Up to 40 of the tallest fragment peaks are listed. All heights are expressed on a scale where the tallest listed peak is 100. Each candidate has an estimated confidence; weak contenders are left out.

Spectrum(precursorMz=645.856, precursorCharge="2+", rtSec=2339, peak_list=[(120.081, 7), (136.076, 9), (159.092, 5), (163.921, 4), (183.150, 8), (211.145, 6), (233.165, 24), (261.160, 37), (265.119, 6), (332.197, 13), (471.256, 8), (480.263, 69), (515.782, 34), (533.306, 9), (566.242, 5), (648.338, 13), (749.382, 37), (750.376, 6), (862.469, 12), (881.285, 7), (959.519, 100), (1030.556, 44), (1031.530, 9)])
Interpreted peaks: 533.306 (y5), 648.338 (y6 +D), 749.382 (y7 +T), 862.469 (y8 +L), 959.519 (y9 +P), 480.263 (y9^2+), 1030.556 (y10 +A), 515.782 (y10^2+), 261.160 (b2 +LF), 332.197 (b3 +A), 471.256 (y9-18^2+), 233.165 (a2), 183.150 (PL-28 internal), 211.145 (PL internal), 120.081 (imm F)
Peptide matches:
1. LFAPLTDLSSAR | 99%
Mods: none; Elemental formula: C58H95N15O18; Theoretical neutral mass: 1289.6980 Da; Share of listed intensity explained: 89%; Cleavages seen: 6 of 11; Source protein: Putative multidrug export ATP-binding/permease protein (FEAC_07500, A0A0D8FXD9); Organism: Ferrimicrobium acidiphilum; Neutral mass: 1289.697 Da

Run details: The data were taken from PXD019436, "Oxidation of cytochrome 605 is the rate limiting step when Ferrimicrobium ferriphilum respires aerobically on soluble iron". The sample analysed here came from Ferrimicrobium acidiphilum DSM 19497. Sample details: strain: DSM 19497; material: cells. enzyme=trypsin. Instrument: Orbitrap Fusion; fragmentation: HCD.